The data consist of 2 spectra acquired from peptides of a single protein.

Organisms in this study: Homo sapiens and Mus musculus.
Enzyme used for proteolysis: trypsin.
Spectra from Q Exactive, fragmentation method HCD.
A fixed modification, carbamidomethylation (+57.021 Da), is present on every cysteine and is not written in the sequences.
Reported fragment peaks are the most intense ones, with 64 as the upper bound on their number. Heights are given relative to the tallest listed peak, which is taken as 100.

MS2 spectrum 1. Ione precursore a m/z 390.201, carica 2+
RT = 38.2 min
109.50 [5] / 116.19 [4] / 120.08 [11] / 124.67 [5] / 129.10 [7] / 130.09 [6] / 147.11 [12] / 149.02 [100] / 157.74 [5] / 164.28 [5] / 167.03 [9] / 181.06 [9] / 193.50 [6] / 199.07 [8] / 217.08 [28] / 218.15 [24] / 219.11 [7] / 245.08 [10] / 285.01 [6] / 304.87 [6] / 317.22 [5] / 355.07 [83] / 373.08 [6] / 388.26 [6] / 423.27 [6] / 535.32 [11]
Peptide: DEFAVAK
Confidence: very high
Next best: nothing close
Labelled peaks: [(147.11, "y(1)"), (218.15, "y(2)"), (317.22, "y(3)"), (388.26, "y(4)"), (535.32, "y(5)"), (245.08, "b(2)"), (129.10, "y(1)-H2O"), (130.09, "y(1)-NH3"), (217.08, "a(2)"), (120.08, "F immonium")]

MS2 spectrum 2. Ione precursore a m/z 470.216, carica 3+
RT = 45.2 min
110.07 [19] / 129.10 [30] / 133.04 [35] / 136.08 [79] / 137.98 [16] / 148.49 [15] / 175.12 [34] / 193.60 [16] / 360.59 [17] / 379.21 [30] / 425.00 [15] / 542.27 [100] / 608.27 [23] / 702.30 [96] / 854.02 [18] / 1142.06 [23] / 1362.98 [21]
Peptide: YKDSNVCYGFR
Confidence: very high
Next best: nothing close
Labelled peaks: [(175.12, "y(1)"), (379.21, "y(3)"), (542.27, "y(4)"), (702.30, "y(5)"), (608.27, "b(5)"), (133.04, "C(cam) immonium"), (136.08, "Y immonium")]

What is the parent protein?
Alpha-2-macroglobulin-P (A2m, Q6GQT1, Mus musculus).

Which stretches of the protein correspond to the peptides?
YKDSNVCYGFR (431-441), DEFAVAK (1456-1462).

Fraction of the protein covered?
18 of its 1474 residues (1%).